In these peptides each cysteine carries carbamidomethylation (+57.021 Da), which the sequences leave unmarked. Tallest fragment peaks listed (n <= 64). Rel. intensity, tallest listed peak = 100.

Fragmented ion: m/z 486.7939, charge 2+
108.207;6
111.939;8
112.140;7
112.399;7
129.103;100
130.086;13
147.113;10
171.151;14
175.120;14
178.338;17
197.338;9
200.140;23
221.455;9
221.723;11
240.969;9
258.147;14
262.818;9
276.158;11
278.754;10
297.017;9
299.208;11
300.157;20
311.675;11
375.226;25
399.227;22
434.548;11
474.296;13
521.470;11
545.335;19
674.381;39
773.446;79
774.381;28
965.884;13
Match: AKVEAVVEK
ID confidence: 99%
Alternatives: none close
Formula: C43H77N11O14 | Monoisotopic mass: 971.5651 Da | Explained intensity: 65% | Bonds covered: 7 of 8 | Neutral mass: 971.573 Da
Annotated peaks: y1 (147.11), y2 (276.16), y3 (375.23), y4 (474.30), y5 (545.34), y6 (674.38), y7 (773.45), b2 (200.14), b3 (299.21), y1-18 (129.10), y1-17 (130.09), y2-18 (258.15), int VEA (300.16), int VEAV (399.23)

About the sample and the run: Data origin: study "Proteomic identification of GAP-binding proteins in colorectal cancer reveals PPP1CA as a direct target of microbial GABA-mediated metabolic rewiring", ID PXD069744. Sample origin: Homo sapiens. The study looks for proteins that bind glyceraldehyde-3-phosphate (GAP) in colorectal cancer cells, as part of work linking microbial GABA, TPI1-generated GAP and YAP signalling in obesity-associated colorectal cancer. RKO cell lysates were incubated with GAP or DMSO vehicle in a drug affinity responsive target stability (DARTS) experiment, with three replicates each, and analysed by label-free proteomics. Sample conditions: strain: RKO; material: cell lysate; health: colorectal cancer; treatment: vehicle (DMSO). Digestion was done with trypsin. Which instrument and fragmentation? Orbitrap Fusion Lumos and HCD.